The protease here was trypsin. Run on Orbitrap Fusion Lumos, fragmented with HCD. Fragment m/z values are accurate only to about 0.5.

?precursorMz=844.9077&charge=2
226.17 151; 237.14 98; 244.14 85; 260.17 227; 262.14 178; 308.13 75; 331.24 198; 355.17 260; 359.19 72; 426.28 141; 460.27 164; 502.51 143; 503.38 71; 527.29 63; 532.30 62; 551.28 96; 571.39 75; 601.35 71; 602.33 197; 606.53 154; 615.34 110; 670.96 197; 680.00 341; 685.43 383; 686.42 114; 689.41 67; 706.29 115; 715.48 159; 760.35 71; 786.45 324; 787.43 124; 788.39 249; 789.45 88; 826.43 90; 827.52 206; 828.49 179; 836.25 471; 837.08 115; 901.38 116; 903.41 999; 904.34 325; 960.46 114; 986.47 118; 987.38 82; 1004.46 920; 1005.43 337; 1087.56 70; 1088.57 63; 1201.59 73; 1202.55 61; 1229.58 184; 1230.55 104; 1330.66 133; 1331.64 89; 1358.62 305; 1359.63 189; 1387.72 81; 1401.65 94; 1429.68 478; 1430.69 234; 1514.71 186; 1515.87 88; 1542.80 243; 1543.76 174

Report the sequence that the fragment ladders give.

A precursor at m/z 844.9077 with charge 2+ means a neutral mass of 1687.801 Da.

Starting from water plus a proton (19.018), the y series reads from the C-terminus:
y2 260.17: +241.15 = possibly K/Q + L/I
y4 460.27: +200.10 = possibly A + E, or C + P, or L/I + S, or T + V
y6 685.43: +225.16 = possibly K/Q + P
y7 786.45: +101.02 = T
y8 901.38: +114.93 = D
y? 1087.56: +186.18 = possibly W, or A + D, or E + G, or S + V
y? 1330.66: +243.10 = possibly D + K/Q, or E + N, or G + W, or R + S
Mass difference, last y ion to MH+: 358.15 = a gap that this step does not resolve

b series | from N-terminus | start H+ (1.007):
b2 244.14: +243.13 = possibly D + K/Q, or E + N, or G + W, or R + S
b3 359.19: +115.05 = D
b5 602.33: +243.14 = possibly D + K/Q, or E + N, or G + W, or R + S
b6 689.41: +87.08 = S
b7 788.39: +98.98 = V
b8 903.41: +115.02 = D
b9 1004.46: +101.05 = T
b11 1229.58: +225.12 = possibly K/Q + P
b12 1358.62: +129.04 = E
b13 1429.68: +71.06 = A
b14 1542.80: +113.12 = L/I
What remains between the final b ion and the whole peptide (MH+, less water)? 128.00 = K/Q

Result: [gap 243.13]D[gap 243.14]SVDT[gap 225.12]EAL(K/Q), incomplete where a mass is shown. Read L as L or I.

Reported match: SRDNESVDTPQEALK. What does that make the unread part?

243.13: SR, 243.133 by calculation
243.14: NE, 243.086 by calculation
225.12: PQ, 225.111 by calculation
Calculated mass 1687.801 Da; observed 1687.801 Da.

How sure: 99%
Assignments:
- 903.41: b(8)
- 1004.46: b(9)
- 1429.68: b(13)
- 836.25: precursor-H2O^2+
- 685.43: y(6)
- 680.00: b(12)^2+
- 1005.43: b(9) M+1
- 904.34: b(8) M+1
- 786.45: y(7)
- 1358.62: b(12)
- 788.39: b(7)
- 1542.80: b(14)
- 1430.69: b(13) M+1
- 260.17: y(2)
- 331.24: y(3) or a(3)
- 602.33: b(5)
- 1359.63: b(12) M+1
- 1514.71: a(14)
- 1229.58: b(11)
- 1543.76: b(14) M+1
- 460.27: y(4)
- 715.48: b(13)^2+
- 226.17: b(2)-H2O
- 1330.66: y(12)
- 787.43: y(7) M+1
- 986.47: b(9)-H2O
- 901.38: y(8)
- 686.42: y(6) M+1
- 615.34: b(11)^2+
- 1230.55: b(11) M+1
- 551.28: b(10)^2+
- 1401.65: a(13)
- 1331.64: y(12) M+1
- 789.45: b(7) M+1
- 244.14: b(2)
- 987.38: b(9)-H2O M+1
- 571.39: y(5)-NH3
- 1201.59: a(11)
- 359.19: b(3)
- 760.35: a(7)
- 1087.56: y(10)
- 689.41: b(6)